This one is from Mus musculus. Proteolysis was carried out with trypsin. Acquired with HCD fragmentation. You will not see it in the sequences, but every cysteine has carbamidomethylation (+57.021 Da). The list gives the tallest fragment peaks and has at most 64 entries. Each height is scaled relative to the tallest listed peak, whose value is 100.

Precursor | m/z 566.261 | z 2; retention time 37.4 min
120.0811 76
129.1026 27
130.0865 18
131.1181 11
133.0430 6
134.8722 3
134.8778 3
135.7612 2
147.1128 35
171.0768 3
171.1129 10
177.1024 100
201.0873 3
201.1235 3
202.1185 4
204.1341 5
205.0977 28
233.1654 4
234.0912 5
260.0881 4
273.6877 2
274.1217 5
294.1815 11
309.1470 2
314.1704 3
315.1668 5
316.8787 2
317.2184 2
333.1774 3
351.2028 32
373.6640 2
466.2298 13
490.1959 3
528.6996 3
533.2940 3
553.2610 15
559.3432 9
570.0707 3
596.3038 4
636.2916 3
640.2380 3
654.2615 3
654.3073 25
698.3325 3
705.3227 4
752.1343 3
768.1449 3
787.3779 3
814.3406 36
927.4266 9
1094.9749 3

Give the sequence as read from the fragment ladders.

In neutral form, the 2+ precursor at m/z 566.261 has a mass of 1130.507 Da.

For the y series, read from the C-terminus and start from water plus a proton (19.018):
y1 147.1128: +128.0950 = K
y2 294.1815: +147.0687 = F
y3 351.2028: +57.0213 = G
y4 466.2298: +115.0270 = D
y5 553.2610: +87.0312 = S
y6 654.3073: +101.0463 = T
y7 814.3406: +160.0333 = C(+57.02)
y8 927.4266: +113.0860 = L/I
Intact peptide (MH+) less the final y ion: 204.09 = possibly F + G (order not shown)

Combined: [204.09 Da]LCTSDGFK. These steps give only the mass of each gap. Any L could be I.

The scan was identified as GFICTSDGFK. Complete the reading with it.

The gap of 204.09 is GF, calculated 204.090.
Total: 1130.507 Da calculated, 1130.507 Da from the precursor.

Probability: 0.99
Peak assignments: 177.10 is a_2, 120.08 is F immonium, 814.34 is y_7, 147.11 is y_1, 351.20 is y_3, 205.10 is b_2, 129.10 is y_1-H2O, 654.31 is y_6, 130.09 is y_1-NH3, 553.26 is y_5, 466.23 is y_4, 294.18 is y_2, 927.43 is y_8, 133.04 is C(cam) immonium, 274.12 is IC internal, 260.09 is SDG internal